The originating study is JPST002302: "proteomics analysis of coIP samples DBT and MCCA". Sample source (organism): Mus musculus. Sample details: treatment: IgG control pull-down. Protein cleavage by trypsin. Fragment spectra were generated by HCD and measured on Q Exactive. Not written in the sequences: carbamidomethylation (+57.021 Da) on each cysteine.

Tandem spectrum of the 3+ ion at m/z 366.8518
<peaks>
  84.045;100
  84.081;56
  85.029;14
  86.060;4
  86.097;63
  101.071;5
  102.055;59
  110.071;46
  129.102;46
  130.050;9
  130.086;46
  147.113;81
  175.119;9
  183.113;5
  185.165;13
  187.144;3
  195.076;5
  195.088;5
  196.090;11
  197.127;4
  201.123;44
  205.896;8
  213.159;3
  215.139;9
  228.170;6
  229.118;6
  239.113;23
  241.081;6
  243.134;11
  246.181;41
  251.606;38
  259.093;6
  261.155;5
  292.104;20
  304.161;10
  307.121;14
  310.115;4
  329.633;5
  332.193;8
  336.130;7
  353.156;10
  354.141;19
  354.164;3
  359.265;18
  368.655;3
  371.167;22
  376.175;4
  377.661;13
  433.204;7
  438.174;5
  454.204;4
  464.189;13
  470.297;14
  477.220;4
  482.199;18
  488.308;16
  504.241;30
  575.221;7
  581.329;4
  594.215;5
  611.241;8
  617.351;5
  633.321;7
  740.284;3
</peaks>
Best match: HTDQEELVK
Certainty: 0.99
PTMs: none; Molecular formula: C46H75N13O18; Precursor error: -1.6 ppm; Intensity explained: 64%; Cleavages seen: 7 of 8; Protein's organism: Mus musculus; Precursor neutral mass: 1097.534 Da
Explained peaks: {"147.113": "y1", "246.181": "y2", "359.265": "y3", "488.308": "y4", "617.351": "y5", "239.113": "b2", "354.141": "b3", "482.199": "b4", "611.241": "b5", "740.284": "b6", "129.102": "y1-H2O", "130.086": "y1-NH3", "228.170": "y2-H2O", "470.297": "y4-H2O", "336.130": "b3-H2O", "464.189": "b4-H2O", "594.215": "b5-NH3", "454.204": "a4", "84.045": "immonium E-H2O", "84.081": "immonium K-NH3", "86.097": "immonium L/I", "101.071": "immonium Q", "102.055": "immonium E", "110.071": "immonium H"}